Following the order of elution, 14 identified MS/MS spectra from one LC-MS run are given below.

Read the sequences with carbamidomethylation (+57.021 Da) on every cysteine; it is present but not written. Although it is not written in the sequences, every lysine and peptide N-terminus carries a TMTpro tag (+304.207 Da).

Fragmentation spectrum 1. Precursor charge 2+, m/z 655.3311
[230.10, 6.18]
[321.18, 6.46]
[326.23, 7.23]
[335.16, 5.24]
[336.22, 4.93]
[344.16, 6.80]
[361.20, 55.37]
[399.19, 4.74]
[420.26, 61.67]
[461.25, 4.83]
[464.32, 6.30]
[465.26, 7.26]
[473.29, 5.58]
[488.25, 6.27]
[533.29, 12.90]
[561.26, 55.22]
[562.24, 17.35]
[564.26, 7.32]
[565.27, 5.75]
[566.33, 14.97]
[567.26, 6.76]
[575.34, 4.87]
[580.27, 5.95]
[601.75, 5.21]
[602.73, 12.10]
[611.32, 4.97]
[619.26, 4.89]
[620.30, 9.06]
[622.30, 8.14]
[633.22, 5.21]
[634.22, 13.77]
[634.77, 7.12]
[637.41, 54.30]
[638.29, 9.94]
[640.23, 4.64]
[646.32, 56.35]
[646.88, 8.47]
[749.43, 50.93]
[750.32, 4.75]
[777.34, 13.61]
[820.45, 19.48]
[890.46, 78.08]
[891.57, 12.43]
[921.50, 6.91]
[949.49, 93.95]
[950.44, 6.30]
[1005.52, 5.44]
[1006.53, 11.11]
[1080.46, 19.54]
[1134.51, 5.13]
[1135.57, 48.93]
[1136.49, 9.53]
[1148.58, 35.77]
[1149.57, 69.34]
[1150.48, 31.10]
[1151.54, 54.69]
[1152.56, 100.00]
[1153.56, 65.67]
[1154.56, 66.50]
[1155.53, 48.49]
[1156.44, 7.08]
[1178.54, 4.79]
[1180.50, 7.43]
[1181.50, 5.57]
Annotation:
| m/z | ion |
|---|---|
| 344.16 | y3-NH3 |
| 361.20 | y3 |
| 420.26 | b1 |
| 473.29 | y4-NH3 |
| 533.29 | b2 |
| 561.26 | y5 |
| 562.24 | y5 isotope |
| 620.30 | b3 |
| 646.32 | parent-H2O++ |
| 749.43 | b4 |
| 750.32 | b4 isotope |
| 777.34 | y7 |
| 820.45 | b5 |
| 890.46 | y8 |
| 891.57 | y8 isotope |
| 921.50 | a6 |
| 949.49 | b6 |
| 950.44 | b6 isotope |
| 1006.53 | b7 |
| 1135.57 | b8 |
| 1136.49 | b8 isotope |
Best match: DLSEAEGER
Confidence in the match: firm, 99%
Other contenders: none in contention

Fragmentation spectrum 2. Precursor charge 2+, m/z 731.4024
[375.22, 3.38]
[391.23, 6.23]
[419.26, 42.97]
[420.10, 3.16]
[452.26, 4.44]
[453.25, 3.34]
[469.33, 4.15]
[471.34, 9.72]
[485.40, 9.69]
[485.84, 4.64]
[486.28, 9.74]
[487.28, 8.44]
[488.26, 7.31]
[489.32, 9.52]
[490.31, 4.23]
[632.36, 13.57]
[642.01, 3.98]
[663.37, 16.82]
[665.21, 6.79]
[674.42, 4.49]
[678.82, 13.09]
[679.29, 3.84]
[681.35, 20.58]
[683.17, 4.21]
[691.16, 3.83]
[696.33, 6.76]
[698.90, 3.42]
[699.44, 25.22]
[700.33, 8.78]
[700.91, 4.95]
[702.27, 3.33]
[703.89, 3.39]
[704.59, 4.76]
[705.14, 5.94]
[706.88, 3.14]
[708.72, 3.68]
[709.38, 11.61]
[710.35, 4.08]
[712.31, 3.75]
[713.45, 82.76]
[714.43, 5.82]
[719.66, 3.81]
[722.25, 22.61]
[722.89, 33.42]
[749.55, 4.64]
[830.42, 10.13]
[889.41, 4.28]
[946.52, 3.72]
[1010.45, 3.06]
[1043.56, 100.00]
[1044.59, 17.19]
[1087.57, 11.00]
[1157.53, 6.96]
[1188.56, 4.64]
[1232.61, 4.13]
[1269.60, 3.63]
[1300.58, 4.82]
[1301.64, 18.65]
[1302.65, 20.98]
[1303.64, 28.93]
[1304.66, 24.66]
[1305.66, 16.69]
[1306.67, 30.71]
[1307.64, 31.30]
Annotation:
| m/z | ion |
|---|---|
| 375.22 | y3 |
| 391.23 | a1 |
| 419.26 | b1 |
| 420.10 | b1 isotope |
| 632.36 | y6 |
| 722.25 | parent-H2O++ |
| 830.42 | b6 |
| 946.52 | y10 |
| 1043.56 | y11 |
| 1044.59 | y11 isotope |
| 1087.57 | b9 |
| 1188.56 | b10 |
| 1269.60 | b11-H2O |
Best match: NPGGAESAVTVR
Confidence in the match: firm, 99%
Other contenders: none in contention

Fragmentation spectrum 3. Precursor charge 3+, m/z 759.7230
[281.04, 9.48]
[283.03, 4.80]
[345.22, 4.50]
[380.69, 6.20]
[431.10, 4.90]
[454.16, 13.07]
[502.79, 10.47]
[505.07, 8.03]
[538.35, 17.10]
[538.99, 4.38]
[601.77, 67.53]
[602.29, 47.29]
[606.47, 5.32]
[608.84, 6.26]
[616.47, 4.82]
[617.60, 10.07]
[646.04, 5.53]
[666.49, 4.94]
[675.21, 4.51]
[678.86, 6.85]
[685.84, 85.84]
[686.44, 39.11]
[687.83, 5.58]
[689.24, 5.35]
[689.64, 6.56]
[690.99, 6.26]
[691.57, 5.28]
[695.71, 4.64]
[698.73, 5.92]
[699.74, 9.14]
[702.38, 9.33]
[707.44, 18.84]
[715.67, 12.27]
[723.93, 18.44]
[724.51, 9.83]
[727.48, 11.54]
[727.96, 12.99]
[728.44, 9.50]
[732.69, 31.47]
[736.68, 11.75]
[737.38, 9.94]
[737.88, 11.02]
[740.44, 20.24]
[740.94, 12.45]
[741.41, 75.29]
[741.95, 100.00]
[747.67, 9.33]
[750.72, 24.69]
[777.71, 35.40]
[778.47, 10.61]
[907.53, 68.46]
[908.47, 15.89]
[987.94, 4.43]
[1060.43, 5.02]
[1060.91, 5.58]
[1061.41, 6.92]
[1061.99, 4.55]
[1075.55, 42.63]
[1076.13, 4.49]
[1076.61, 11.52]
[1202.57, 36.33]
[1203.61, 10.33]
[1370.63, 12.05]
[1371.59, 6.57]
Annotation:
| m/z | ion |
|---|---|
| 502.79 | b7++ |
| 538.35 | b8++ |
| 601.77 | y12++ |
| 606.47 | b3 |
| 685.84 | y14++ |
| 707.44 | b4 |
| 741.41 | y15-H2O++ |
| 750.72 | y15++ |
| 907.53 | b6 |
| 908.47 | b6 isotope |
| 987.94 | b17++ |
| 1075.55 | b8 |
| 1202.57 | y12 |
| 1203.61 | y12 isotope |
| 1370.63 | y14 |
| 1371.59 | y14 isotope |
Best match: TTVTAEPAPDGIEETGTGAR
Confidence in the match: good, 90%
Other contenders: none in contention

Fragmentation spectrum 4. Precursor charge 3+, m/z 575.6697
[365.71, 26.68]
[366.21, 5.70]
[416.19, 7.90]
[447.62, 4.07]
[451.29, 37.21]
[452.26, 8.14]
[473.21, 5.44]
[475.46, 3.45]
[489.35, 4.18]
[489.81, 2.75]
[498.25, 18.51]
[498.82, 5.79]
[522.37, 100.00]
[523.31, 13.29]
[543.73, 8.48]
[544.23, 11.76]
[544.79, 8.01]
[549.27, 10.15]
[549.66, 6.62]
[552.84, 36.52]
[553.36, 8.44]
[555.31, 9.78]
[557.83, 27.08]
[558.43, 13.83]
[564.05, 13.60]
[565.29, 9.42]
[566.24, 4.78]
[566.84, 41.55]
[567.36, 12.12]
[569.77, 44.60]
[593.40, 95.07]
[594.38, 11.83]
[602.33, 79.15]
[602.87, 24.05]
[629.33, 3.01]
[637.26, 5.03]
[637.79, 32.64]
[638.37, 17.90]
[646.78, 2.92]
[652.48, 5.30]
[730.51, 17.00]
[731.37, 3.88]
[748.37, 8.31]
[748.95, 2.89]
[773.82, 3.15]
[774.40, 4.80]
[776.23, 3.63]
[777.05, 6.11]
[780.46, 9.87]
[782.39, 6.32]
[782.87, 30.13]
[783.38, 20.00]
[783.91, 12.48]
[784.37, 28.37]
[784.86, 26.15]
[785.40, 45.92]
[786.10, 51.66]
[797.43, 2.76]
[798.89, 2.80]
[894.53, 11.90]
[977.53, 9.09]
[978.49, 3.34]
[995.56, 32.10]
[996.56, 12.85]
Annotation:
| m/z | ion |
|---|---|
| 365.71 | y4++ |
| 416.19 | y5++ |
| 451.29 | y1 |
| 473.21 | y6++ |
| 489.35 | b6-H2O++ |
| 498.25 | b6++ |
| 522.37 | y2 |
| 523.31 | y2 isotope |
| 557.83 | b7-H2O++ |
| 566.84 | b7++ |
| 569.77 | parent-H2O+++ |
| 593.40 | y3 |
| 594.38 | y3 isotope |
| 602.33 | b8++ |
| 637.79 | b9++ or y9++ |
| 652.48 | b3 |
| 730.51 | y4 |
| 731.37 | y4 isotope |
| 780.46 | b4 |
| 894.53 | b5 |
| 977.53 | b6-H2O |
| 995.56 | b6 |
| 996.56 | b6 isotope |
Best match: FLSQNTHAAK
Confidence in the match: firm, 99%
Other contenders: none in contention

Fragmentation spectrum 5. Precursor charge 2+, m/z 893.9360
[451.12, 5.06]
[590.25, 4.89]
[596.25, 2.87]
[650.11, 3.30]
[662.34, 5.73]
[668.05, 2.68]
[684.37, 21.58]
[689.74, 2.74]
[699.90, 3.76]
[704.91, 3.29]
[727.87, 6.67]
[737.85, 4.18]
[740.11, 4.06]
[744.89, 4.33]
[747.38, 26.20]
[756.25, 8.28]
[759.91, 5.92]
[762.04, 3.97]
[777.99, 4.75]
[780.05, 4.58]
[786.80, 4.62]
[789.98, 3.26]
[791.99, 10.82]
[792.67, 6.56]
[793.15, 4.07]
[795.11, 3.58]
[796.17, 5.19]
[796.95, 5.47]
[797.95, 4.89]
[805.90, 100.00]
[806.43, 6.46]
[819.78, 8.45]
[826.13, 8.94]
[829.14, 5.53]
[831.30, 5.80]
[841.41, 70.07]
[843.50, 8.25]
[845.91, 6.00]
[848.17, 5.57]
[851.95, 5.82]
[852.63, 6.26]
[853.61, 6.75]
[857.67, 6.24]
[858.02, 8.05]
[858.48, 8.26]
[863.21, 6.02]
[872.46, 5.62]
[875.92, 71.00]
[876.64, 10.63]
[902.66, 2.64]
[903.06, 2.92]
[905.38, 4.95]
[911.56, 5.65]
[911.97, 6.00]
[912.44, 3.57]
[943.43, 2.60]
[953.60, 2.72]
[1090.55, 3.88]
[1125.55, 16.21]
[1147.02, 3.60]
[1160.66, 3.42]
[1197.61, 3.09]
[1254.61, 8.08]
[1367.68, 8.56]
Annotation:
| m/z | ion |
|---|---|
| 590.25 | b3 |
| 662.34 | y7 |
| 806.43 | a5 |
| 905.38 | b6 |
| 953.60 | y10 |
| 1125.55 | b8 |
| 1197.61 | y12 |
| 1254.61 | b9 |
| 1367.68 | y14 or b10 |
Best match: DAVDEAGYELSGVAS
Confidence in the match: good, 90%
Other contenders: none in contention

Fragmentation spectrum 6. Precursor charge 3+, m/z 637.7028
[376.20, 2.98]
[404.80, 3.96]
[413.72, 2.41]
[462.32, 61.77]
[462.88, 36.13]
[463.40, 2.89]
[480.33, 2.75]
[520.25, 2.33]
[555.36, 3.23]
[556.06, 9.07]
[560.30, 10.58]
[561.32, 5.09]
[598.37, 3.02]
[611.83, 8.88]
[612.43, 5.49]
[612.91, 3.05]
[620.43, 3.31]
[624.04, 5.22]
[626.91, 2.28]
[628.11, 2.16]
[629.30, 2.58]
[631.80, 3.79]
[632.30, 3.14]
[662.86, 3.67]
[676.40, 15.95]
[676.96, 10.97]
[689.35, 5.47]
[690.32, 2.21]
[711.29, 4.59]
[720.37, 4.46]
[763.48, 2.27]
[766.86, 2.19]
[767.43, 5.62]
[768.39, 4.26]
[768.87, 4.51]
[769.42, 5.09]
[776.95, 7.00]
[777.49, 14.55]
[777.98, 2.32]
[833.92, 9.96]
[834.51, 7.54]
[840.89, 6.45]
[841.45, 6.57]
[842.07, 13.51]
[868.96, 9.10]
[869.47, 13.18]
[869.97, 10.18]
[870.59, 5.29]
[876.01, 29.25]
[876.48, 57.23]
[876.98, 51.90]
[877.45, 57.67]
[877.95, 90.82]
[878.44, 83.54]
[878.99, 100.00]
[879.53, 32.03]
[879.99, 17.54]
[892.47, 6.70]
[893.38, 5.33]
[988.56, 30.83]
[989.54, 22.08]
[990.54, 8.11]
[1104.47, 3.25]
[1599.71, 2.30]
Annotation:
| m/z | ion |
|---|---|
| 376.20 | b1 |
| 404.80 | b2++ |
| 462.32 | b3++ |
| 555.36 | b4++ |
| 560.30 | y5 |
| 561.32 | y5 isotope |
| 611.83 | b5++ |
| 631.80 | parent-H2O+++ |
| 676.40 | b6++ |
| 689.35 | y6 |
| 690.32 | y6 isotope |
| 776.95 | b8++ |
| 833.92 | b9++ |
| 869.47 | b10++ |
| 988.56 | y8 |
| 989.54 | y8 isotope |
Best match: AKDWLESNLAR
Confidence in the match: good, 90%
Other contenders: none in contention

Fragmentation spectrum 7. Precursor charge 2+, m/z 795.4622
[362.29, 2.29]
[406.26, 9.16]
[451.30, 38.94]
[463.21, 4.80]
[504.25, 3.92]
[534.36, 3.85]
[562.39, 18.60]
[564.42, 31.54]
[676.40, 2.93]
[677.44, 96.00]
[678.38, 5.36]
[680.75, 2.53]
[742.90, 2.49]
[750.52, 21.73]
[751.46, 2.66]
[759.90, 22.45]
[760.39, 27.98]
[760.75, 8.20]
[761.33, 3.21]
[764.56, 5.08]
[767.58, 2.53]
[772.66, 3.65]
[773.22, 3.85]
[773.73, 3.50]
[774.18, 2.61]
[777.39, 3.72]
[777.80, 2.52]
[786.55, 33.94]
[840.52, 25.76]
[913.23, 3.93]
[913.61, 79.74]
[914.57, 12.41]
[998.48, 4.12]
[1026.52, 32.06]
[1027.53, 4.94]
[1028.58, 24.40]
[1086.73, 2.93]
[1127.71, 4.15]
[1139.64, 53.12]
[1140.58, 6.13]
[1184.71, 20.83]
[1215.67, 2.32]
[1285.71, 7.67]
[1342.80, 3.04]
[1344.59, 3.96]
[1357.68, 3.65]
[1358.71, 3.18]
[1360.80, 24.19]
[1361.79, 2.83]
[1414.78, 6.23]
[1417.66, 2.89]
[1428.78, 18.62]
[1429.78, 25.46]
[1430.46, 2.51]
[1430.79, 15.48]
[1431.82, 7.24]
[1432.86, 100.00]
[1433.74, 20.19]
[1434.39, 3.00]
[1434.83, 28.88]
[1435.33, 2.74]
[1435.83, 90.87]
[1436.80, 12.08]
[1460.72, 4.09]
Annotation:
| m/z | ion |
|---|---|
| 406.26 | b1 |
| 451.30 | y1 |
| 463.21 | b2 |
| 534.36 | a3 |
| 562.39 | b3 |
| 564.42 | y2 |
| 677.44 | b4 |
| 678.38 | b4 isotope |
| 750.52 | y3 |
| 751.46 | y3 isotope |
| 786.55 | parent-H2O++ |
| 840.52 | b5 |
| 913.61 | y4 |
| 914.57 | y4 isotope |
| 1026.52 | b6 |
| 1027.53 | b6 isotope |
| 1028.58 | y5 |
| 1127.71 | y6 |
| 1139.64 | b7 |
| 1140.58 | b7 isotope |
| 1184.71 | y7 |
Best match: TGVDYWLK
Confidence in the match: firm, 99%
Other contenders: none in contention

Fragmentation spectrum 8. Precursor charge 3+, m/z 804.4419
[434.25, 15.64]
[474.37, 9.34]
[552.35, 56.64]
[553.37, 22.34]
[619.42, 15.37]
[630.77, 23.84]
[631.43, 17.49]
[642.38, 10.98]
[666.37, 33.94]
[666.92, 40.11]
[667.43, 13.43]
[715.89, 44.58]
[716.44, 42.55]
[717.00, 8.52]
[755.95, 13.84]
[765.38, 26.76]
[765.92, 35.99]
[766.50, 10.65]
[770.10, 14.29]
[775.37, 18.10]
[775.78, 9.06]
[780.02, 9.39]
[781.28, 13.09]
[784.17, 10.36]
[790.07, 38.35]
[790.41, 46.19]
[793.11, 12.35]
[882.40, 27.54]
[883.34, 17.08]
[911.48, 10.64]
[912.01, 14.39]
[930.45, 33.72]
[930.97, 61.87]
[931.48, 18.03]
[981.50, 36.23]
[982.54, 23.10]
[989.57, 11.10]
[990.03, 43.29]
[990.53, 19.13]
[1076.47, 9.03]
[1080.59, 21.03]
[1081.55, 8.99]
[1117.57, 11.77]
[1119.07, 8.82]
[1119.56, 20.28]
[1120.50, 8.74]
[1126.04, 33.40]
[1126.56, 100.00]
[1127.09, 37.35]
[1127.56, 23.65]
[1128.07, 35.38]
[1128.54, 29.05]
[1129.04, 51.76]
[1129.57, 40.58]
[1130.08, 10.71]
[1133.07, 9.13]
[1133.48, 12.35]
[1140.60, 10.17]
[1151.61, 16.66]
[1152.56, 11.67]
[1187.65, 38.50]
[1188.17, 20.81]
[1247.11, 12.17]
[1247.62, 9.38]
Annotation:
| m/z | ion |
|---|---|
| 434.25 | b1 |
| 474.37 | b5++ |
| 552.35 | y4 |
| 553.37 | y4 isotope |
| 630.77 | b8++ |
| 666.37 | b9++ |
| 715.89 | b10++ |
| 765.92 | b11++ |
| 781.28 | y6 |
| 882.40 | y7 |
| 883.34 | y7 isotope |
| 930.97 | b14++ |
| 981.50 | y8 |
| 982.54 | y8 isotope |
| 990.03 | y17++ |
| 1080.59 | y9 |
| 1081.55 | y9 isotope |
| 1119.07 | b17++ |
| 1129.57 | b7-H2O |
| 1151.61 | y10 |
| 1152.56 | y10 isotope |
Best match: ELRDELSLAVVTNDIYTR
Confidence in the match: firm, 99%
Other contenders: none in contention

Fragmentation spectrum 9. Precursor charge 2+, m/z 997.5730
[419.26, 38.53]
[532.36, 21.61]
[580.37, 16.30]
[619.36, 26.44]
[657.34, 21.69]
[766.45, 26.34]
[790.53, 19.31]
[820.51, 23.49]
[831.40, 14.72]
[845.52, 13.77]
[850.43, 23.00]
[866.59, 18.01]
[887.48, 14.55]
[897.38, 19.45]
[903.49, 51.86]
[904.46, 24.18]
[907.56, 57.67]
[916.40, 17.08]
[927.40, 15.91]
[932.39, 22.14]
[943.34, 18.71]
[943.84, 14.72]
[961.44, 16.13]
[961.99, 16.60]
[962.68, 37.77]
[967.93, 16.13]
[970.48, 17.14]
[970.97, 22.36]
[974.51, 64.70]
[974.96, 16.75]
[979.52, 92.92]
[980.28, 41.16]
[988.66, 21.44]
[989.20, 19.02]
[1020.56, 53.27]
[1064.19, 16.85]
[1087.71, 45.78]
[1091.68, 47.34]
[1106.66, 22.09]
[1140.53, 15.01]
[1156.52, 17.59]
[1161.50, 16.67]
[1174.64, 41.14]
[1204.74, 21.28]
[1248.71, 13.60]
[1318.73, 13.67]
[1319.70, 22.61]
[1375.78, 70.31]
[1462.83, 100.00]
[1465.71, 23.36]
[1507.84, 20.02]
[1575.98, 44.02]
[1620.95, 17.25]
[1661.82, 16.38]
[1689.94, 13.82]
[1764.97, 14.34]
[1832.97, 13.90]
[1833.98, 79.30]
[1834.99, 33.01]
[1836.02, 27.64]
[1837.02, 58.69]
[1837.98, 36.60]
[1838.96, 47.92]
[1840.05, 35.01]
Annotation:
| m/z | ion |
|---|---|
| 419.26 | b1 |
| 532.36 | b2 |
| 619.36 | b3 |
| 657.34 | y7 |
| 790.53 | b5 |
| 820.51 | y8 |
| 903.49 | b6 |
| 904.46 | b6 isotope |
| 907.56 | y9 |
| 974.51 | b7 |
| 988.66 | parent-H2O++ |
| 1020.56 | y10 |
| 1087.71 | b8 |
| 1091.68 | y11 |
| 1174.64 | b9 |
| 1204.74 | y12 |
| 1318.73 | y13 |
| 1319.70 | b10-H2O |
| 1375.78 | y14 |
| 1462.83 | y15 |
| 1507.84 | b12 |
| 1575.98 | y16 |
| 1620.95 | b13 |
Best match: NISGNLALSYGLIAAGR
Confidence in the match: firm, 99%
Other contenders: none in contention

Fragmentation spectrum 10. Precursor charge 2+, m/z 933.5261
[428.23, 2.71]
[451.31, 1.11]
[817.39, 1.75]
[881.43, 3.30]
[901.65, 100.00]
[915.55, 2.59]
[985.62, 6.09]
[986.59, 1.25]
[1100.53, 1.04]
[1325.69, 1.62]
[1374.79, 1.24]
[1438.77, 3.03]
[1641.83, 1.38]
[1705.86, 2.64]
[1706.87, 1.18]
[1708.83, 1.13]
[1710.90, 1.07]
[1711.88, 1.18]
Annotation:
| m/z | ion |
|---|---|
| 428.23 | y4 |
| 881.43 | b6 |
| 985.62 | y9 |
| 986.59 | y9 isotope |
| 1325.69 | b10 |
| 1438.77 | b11 |
Best match: GGSM[Oxidation]IDLFLAIPGVR
Confidence in the match: good, 90%
Other contenders: none in contention

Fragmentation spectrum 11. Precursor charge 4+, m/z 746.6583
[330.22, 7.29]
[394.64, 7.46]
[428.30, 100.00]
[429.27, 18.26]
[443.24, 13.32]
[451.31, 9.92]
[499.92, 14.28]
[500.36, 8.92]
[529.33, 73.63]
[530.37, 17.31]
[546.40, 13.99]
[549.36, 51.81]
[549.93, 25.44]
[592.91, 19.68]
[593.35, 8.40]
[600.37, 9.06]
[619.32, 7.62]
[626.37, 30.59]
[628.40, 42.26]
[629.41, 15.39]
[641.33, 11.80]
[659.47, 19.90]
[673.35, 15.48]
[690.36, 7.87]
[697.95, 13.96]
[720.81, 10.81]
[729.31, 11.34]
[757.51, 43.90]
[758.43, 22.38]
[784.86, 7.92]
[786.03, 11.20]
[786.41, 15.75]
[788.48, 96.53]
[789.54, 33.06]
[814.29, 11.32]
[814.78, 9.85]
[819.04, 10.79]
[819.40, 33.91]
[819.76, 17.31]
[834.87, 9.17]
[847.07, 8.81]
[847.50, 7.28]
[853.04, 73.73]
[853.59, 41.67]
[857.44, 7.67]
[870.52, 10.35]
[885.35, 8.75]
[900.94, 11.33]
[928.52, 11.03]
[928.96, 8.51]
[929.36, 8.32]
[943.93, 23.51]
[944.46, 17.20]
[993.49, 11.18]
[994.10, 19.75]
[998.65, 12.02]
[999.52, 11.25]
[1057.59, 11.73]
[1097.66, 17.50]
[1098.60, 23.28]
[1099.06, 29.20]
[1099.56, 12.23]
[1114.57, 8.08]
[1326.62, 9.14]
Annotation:
| m/z | ion |
|---|---|
| 330.22 | b3++ |
| 394.64 | b4++ |
| 428.30 | y4 |
| 429.27 | y4 isotope |
| 529.33 | y5 |
| 530.37 | y5 isotope |
| 546.40 | b2 |
| 549.36 | b7++ |
| 628.40 | y6 |
| 629.41 | y6 isotope |
| 659.47 | b3 |
| 757.51 | y7 |
| 758.43 | y7 isotope |
| 788.48 | b4 |
| 789.54 | b4 isotope |
| 814.78 | b12++ |
| 870.52 | y8 |
| 900.94 | y16++ |
| 928.52 | b14++ |
| 943.93 | y17++ |
| 993.49 | y18++ or b15++ |
| 998.65 | b6 |
| 999.52 | y9 |
| 1057.59 | b16++ |
| 1097.66 | b7 |
| 1099.06 | y20++ |
Best match: QLLEPLVSSQDLDLEEIEVTPVGR
Confidence in the match: firm, 99%
Other contenders: none in contention

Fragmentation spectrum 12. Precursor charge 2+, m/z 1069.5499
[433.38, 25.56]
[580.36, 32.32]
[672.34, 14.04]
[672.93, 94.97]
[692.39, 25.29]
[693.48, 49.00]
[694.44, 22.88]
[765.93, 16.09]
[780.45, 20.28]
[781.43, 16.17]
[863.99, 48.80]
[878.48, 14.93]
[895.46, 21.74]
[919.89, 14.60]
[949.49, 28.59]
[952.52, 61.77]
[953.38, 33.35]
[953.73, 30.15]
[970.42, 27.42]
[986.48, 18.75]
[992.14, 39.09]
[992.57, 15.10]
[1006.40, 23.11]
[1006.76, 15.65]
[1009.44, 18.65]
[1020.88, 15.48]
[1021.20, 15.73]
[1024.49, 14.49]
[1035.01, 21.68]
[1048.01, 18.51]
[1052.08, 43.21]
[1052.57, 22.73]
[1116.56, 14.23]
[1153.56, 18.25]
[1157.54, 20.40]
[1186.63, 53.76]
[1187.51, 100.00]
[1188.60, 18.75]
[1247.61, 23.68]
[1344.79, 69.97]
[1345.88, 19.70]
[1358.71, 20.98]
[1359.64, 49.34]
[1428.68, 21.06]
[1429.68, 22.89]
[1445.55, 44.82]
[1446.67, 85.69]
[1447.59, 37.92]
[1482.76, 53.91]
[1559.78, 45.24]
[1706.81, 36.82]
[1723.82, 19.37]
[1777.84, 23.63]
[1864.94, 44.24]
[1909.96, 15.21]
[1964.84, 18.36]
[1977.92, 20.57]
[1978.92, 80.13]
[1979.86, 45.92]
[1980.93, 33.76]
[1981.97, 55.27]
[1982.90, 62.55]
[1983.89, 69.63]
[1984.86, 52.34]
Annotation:
| m/z | ion |
|---|---|
| 433.38 | b2 |
| 580.36 | b3 |
| 692.39 | y5 |
| 693.48 | b4 |
| 694.44 | b4 isotope |
| 780.45 | b5 |
| 952.52 | b7 |
| 953.38 | b7 isotope |
| 1186.63 | y9 |
| 1358.71 | y11 |
| 1428.68 | y12-NH3 or b11-H2O |
| 1445.55 | y12 |
| 1446.67 | b11 |
| 1447.59 | b11 isotope |
Best match: GAFLSGDYMTVFEQIR
Confidence in the match: good, 90%
Other contenders: none in contention

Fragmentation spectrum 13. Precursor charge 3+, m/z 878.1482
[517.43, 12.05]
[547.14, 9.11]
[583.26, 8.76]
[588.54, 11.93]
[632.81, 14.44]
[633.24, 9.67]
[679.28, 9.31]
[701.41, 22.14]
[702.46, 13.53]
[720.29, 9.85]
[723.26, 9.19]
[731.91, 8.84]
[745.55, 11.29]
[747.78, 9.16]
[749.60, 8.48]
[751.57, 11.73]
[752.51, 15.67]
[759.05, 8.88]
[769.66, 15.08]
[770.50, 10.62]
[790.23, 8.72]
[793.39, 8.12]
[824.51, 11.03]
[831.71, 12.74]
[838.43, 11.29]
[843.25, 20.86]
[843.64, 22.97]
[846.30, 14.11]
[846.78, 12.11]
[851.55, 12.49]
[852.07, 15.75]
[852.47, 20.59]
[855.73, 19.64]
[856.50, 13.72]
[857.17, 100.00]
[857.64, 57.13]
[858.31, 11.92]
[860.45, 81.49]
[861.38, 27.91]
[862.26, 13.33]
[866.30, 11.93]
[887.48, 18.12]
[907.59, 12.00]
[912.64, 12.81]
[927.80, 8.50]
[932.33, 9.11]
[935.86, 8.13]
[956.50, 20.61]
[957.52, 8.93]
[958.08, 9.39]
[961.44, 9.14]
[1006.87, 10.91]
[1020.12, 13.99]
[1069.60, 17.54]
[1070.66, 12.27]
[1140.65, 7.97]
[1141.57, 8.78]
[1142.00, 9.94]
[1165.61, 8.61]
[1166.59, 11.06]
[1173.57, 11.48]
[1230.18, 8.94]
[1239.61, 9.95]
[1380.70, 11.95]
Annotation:
| m/z | ion |
|---|---|
| 517.43 | b2 |
| 588.54 | b3 |
| 633.24 | y5 |
| 701.41 | b4 |
| 887.48 | b6 |
| 932.33 | b15++ |
| 956.50 | y8 |
| 957.52 | y8 isotope |
| 1069.60 | y9 |
| 1070.66 | y9 isotope |
| 1140.65 | y10 |
| 1165.61 | b8 |
Best match: IVAIGEYDVDLALADHM[Oxidation]VVLR
Confidence in the match: good, 90%
Other contenders: none in contention

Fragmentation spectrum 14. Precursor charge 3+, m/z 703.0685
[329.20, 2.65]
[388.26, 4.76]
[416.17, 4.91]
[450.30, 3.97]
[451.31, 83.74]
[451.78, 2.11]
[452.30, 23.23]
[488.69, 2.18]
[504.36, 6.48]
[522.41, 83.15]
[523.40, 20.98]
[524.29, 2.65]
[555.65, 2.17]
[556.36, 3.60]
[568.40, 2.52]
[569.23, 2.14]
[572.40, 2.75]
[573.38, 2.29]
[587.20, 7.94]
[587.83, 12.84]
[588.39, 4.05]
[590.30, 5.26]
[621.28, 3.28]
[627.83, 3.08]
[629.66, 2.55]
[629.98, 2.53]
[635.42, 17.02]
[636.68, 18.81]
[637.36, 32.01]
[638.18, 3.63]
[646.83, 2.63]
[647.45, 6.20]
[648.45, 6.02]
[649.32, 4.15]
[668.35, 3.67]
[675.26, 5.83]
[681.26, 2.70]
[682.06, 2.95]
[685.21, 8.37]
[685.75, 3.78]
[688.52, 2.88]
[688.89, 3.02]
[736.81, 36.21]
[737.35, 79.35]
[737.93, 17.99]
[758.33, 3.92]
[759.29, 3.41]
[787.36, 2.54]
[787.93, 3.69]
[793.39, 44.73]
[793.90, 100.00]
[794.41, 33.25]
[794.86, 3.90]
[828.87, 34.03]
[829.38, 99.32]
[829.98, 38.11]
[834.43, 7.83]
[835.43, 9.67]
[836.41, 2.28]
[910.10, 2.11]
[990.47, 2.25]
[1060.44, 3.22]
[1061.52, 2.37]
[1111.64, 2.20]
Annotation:
| m/z | ion |
|---|---|
| 451.31 | y1 |
| 504.36 | y2-H2O |
| 522.41 | y2 |
| 523.40 | y2 isotope |
| 635.42 | y3 |
| 737.35 | b10++ |
| 793.90 | b11++ |
| 829.38 | b12++ |
| 834.43 | b4 |
| 835.43 | y5 |
| 836.41 | y5 isotope |
| 1060.44 | b6 |
| 1061.52 | b6 isotope |
Best match: DWDLPELVEAIAK
Confidence in the match: firm, 99%
Other contenders: none in contention

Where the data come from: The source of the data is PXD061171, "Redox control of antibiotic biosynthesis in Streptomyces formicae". Taxon: Streptomyces formicae. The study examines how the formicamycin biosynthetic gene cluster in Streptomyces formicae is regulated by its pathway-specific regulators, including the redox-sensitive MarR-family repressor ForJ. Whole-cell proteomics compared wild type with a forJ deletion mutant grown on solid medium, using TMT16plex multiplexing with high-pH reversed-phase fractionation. Digested with trypsin. The instrument in this experiment was Orbitrap Eclipse; ions were fragmented by CID. Expect fragment mass errors of up to 0.5 m/z.